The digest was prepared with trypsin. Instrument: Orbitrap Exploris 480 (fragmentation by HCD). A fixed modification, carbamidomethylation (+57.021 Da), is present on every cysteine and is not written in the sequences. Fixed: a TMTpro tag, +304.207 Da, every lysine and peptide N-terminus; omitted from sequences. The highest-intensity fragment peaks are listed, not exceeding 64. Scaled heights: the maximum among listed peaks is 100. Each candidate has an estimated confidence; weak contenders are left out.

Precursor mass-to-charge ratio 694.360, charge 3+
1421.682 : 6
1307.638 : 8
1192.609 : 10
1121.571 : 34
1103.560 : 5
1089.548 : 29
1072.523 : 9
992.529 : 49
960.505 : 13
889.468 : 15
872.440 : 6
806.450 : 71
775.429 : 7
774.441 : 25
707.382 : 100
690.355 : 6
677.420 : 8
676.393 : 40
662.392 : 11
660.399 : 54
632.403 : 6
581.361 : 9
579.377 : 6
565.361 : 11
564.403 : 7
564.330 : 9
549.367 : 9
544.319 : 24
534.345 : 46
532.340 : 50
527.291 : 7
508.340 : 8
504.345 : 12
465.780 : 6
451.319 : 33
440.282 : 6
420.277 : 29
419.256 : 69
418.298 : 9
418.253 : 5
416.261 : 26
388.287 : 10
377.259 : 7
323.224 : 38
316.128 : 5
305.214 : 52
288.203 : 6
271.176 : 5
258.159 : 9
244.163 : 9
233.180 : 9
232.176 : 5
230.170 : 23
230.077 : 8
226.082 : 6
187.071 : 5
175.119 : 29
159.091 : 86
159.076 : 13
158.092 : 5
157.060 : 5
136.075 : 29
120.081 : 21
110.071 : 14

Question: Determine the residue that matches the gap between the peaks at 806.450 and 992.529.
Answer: The gap amounts to 186.079; the matching residue is tryptophan (W) at residue mass 186.079.

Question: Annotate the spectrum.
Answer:
175.119  y1
288.203  y2
416.261  y4
544.319  y5
707.382  y6
806.450  y7
992.529  y8
1121.571  y9
1192.609  y10
1307.638  y11
1421.682  y12
419.256  b1
532.340  b2
660.399  b3
774.441  b4
889.468  b5
960.505  b6
1089.548  b7
158.092  y1-NH3
271.176  y2-NH3
527.291  y5-NH3
690.355  y6-NH3
1103.560  y9-H2O
872.440  b5-NH3
1072.523  b7-NH3
504.345  a2
632.403  a3
159.076  N[+0.9840]A-CO internal
187.071  N[+0.9840]A internal
230.077  NN[+0.9840] internal
316.128  EW internal
136.075  imm. Y
159.091  imm. W
305.214  whole tag

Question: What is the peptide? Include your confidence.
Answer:
  NLQNN[+0.9840]AEWVYQGAIR (prob. 95%)

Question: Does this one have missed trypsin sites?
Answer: Missed cleavages: none.

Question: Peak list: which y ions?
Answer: y1, y2, y4, y5, y6, y7, y8, y9, y10, y11 and y12.

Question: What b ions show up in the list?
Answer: b1, b2, b3, b4, b5, b6 and b7.

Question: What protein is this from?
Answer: Apolipoprotein B-100 (APOB, P04114), residues 4107 to 4121.